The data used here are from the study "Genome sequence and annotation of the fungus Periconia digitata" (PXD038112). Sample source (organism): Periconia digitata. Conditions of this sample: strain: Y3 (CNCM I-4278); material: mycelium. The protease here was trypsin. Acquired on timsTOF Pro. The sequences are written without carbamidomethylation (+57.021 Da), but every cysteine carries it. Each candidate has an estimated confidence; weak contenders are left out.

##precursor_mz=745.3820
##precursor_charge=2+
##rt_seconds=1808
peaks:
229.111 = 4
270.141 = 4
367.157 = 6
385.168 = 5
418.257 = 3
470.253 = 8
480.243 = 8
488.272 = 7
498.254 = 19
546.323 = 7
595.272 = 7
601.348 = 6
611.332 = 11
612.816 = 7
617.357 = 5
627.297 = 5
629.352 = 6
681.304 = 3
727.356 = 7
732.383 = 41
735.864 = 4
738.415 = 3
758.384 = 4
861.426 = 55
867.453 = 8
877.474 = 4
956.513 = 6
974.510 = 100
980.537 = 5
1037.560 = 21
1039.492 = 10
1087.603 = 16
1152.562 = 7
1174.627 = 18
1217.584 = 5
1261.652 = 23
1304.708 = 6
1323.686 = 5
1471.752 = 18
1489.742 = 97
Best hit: EVSSILEDAGATVAK
Confidence in the match: secure
Modified residues: none | Theoretical neutral mass: 1488.7672 Da | Error: -11.9 ppm | Share of listed intensity explained: 55% | Bond coverage: 9 of 14 | Source protein: BRCT domain-containing protein (PDIGIT_LOCUS12542, A0A9W4UPC1) | Protein positions: 180-194 | Taxon: Periconia digitata | Neutral mass: 1488.749 Da | Order taken from the database: E1-V2, G10-A11, T12-K15
Marked peaks: y10 (974.51), y9 (861.43), y8 (732.38), y13 (1261.65), b5-H2O (498.25), y12 (1174.63), y11 (1087.60), b6-H2O (611.33), y6 (546.32), a6 (601.35), y10-H2O (956.51), b6 (629.35), y7 (617.36), b4-H2O (385.17), b7 (758.38), y4 (418.26)